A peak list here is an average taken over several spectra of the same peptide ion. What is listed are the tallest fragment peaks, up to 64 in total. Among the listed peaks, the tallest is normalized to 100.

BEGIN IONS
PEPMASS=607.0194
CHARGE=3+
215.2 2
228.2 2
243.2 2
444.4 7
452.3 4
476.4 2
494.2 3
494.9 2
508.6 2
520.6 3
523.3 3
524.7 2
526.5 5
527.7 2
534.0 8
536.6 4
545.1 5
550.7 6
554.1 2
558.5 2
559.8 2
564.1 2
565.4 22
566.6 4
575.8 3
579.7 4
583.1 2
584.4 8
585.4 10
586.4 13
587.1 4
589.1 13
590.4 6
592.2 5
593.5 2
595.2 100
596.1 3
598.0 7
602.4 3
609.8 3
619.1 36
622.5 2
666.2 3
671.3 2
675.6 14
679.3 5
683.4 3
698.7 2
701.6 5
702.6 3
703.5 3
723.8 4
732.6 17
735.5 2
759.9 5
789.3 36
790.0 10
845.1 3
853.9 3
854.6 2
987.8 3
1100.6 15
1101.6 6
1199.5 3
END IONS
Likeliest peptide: ELLNLGLDHLVGTGVIR (almost certain)
Mods: none | Explained intensity: 46% | Protein match: Ribosome biogenesis protein enp2 homolog (enp2, O74879)
Fragment annotation: 215.2 a2 | 243.2 b2 | 444.4 y4 | 452.3 b4-H2O | 476.4 y9++ | 534.0 y10++ | 565.4 b5-H2O | 566.6 b5-H2O M+1 | 584.4 y6-H2O | 585.4 y6-NH3 | 590.4 y11++ | 602.4 y6 | 619.1 y12++ | 622.5 b6-H2O | 675.6 y13++ | 701.6 y7 | 702.6 y7 M+1 | 732.6 y14++ | 735.5 b7-H2O | 789.3 y15++ | 1100.6 b10-H2O | 1101.6 b10-H2O M+1

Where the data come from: Sampled organism(s): Schizosaccharomyces pombe. Fragmented by CID. Fragment m/z values are accurate only to about 0.5.